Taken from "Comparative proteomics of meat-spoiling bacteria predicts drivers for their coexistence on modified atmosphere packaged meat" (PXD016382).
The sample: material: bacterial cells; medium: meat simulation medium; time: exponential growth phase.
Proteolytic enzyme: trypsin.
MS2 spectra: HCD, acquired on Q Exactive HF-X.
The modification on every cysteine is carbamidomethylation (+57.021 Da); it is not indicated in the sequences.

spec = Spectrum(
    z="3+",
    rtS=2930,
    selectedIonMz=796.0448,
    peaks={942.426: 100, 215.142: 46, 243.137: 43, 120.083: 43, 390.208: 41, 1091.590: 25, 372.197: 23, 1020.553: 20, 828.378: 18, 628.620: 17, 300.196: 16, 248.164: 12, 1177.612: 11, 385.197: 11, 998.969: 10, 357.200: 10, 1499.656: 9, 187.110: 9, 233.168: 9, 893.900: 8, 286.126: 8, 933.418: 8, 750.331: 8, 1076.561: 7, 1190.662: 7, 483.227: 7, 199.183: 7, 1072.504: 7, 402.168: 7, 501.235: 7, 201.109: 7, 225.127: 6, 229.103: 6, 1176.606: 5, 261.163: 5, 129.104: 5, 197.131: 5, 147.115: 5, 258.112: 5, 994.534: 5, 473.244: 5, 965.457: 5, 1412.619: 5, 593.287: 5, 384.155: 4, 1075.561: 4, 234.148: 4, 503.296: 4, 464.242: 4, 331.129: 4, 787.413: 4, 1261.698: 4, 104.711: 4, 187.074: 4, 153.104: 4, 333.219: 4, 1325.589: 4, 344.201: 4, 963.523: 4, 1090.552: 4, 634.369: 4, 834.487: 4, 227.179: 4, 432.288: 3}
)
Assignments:
| m/z | ion |
|---|---|
| 147.115 | y1 |
| 248.164 | y2 |
| 464.242 | y4 |
| 593.287 | y5 |
| 965.457 | y8 |
| 483.227 | y8++ |
| 1325.589 | y12 |
| 1412.619 | y13 |
| 893.900 | y17++ |
| 942.426 | y18++ |
| 998.969 | y19++ |
| 1072.504 | y20++ |
| 243.137 | b2 |
| 390.208 | b3 |
| 503.296 | b4 |
| 129.104 | y1-H2O |
| 933.418 | y18-H2O++ |
| 225.127 | b2-H2O |
| 372.197 | b3-H2O |
| 215.142 | a2 |
| 187.074 | internal AD |
| 233.168 | internal IF-CO |
| 261.163 | internal IF |
| 120.083 | Imm-F |
ID: EIFLPM[Oxidation]GVASSSADEKDESETK
ID confidence: probable, 90%
Modifications: oxidation on M6 | Theoretical neutral mass: 2385.0894 Da | Share of listed intensity explained: 58% | From protein: ATP synthase subunit alpha (atpA, A0A2R7ZYM2) | Protein positions: 496-517
Likely interfering peptide: GSGEAVAGETVAMVVSK (2+, m/z 796.42): y2 234.148, b4 331.129, y3 333.219, b5 402.168, y4 432.288, b6 501.235, y6 634.369, y8 834.487, y10 1020.553, y11 1091.590, y12 1190.662, y13 1261.698